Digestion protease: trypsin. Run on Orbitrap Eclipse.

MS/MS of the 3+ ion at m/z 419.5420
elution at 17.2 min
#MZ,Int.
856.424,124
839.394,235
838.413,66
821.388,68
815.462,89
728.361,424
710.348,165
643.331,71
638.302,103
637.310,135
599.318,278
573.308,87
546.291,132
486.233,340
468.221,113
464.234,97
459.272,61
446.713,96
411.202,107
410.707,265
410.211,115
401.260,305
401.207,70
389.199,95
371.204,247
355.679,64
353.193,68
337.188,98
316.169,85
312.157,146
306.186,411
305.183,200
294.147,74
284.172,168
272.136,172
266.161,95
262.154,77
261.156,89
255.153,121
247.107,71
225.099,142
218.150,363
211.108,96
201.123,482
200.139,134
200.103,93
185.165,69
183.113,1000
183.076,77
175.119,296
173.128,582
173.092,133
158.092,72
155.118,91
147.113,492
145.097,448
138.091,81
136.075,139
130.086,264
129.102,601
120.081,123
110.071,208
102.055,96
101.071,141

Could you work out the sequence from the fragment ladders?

A neutral mass of 1255.604 Da follows from the precursor at m/z 419.5420 with charge 3+.

y series, read from the C-terminus, starting from water plus a proton (19.018):
y1 147.113: +128.095 = K
y2 284.172: +137.059 = H
y3 371.204: +87.032 = S
y4 486.233: +115.029 = D
y5 599.318: +113.085 = L/I
y6 728.361: +129.043 = E
y7 856.424: +128.063 = Q
What is left from the last y ion to MH+: 400.19 = an open gap

The steps fix [gap 400.19]QELDSHK, where a mass stands for residues that they leave open. L is written for L/I.

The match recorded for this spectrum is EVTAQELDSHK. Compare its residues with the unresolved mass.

400.19 Da is EVTA, whose residues add up to 400.196.
Peptide mass: 1255.604 Da (calculated).

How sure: 0.99
Identified fragments: 147.11 = y1; 284.17 = y2; 371.20 = y3; 486.23 = y4; 599.32 = y5; 728.36 = y6; 856.42 = y7; 464.23 = y8 2+; 401.21 = b4; 129.10 = y1-H2O; 130.09 = y1-NH3; 266.16 = y2-H2O; 353.19 = y3-H2O; 468.22 = y4-H2O; 710.35 = y6-H2O; 355.68 = y6-H2O 2+; 838.41 = y7-H2O; 839.39 = y7-NH3; 211.11 = b2-H2O; 312.16 = b3-H2O; 102.06 = a1; 201.12 = a2; 101.07 = Imm-Q; 110.07 = Imm-H